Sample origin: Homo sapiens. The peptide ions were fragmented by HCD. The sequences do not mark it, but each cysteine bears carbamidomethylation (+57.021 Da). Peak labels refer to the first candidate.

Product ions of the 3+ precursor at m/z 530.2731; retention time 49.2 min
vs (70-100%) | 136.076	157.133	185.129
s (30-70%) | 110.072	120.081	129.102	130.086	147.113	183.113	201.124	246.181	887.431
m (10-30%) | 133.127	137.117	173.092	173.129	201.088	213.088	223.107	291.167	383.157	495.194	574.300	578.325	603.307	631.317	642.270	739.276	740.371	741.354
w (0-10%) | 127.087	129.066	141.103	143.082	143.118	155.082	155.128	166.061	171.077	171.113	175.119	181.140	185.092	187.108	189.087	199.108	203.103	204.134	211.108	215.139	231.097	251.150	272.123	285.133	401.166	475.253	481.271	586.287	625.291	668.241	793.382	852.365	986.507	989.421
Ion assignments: y1 +K = 147.113, y2 +V = 246.181, y4 +ND = 475.253, y6 +HQ = 740.371, y7 +F = 887.431, b2 +LA = 185.129, b6 = 603.307, b9 +VFH = 986.507, y1-H2O = 129.102, y1-NH3 = 130.086, y5-NH3 = 586.287, a2 = 157.133, TS-H2O internal = 171.077, AE-CO internal = 173.092, TV-CO internal = 173.129, TV-H2O internal = 183.113, TS internal = 189.087, AE internal = 201.088, TV internal = 201.124, ET-CO internal = 203.103, ET-H2O internal = 213.088, ET internal = 231.097, FH internal = 285.133, HQND internal = 495.194, immonium H = 110.072, immonium F = 120.081
Shortlist:
- LAETSTVFHQNDVK 99%
Elemental formula: C69H109N19O24; Monoisotopic mass: 1587.7893 Da; Intensity explained: 62%; Stretches of unproven order: L1-A2, E3-T6, N11-D12